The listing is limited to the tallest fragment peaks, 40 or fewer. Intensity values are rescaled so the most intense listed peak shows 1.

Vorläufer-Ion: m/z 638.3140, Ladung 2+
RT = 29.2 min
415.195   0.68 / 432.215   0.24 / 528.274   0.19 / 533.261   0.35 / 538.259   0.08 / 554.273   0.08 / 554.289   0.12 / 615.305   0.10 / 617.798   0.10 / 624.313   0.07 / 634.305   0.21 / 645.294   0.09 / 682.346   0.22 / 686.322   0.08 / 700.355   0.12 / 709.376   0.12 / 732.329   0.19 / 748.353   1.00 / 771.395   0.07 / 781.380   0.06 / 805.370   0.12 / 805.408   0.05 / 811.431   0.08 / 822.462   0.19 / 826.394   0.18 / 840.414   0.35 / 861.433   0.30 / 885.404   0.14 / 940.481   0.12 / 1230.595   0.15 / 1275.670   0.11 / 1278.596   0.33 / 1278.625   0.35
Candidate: LDWINTTAGER (confidence 0.99)
Calculated monoisotopic mass: 1274.6255 Da
Bonds covered: 5 of 10
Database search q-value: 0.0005
From protein: Laccase BP76 (A0A0S3AND7)
Observed mass: 1274.613 Da
Order not shown by the fragments: L1-W3, A8-R11
Fragment assignments: 432.215 -> y4, 533.261 -> y5 +T, 634.305 -> y6 +T, 748.353 -> y7 +N, 861.433 -> y8 +I, 415.195 -> b3 +LDW, 528.274 -> b4 +I, 624.313 -> b5-H2O, 826.394 -> b7-H2O

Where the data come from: This sample is of Neocapritermes taracua origin. Sample details: material: purified blue laccase BP76 protein; extract: LysC and trypsin digest. The peptides result from digestion with trypsin. Instrument: timsTOF SCP.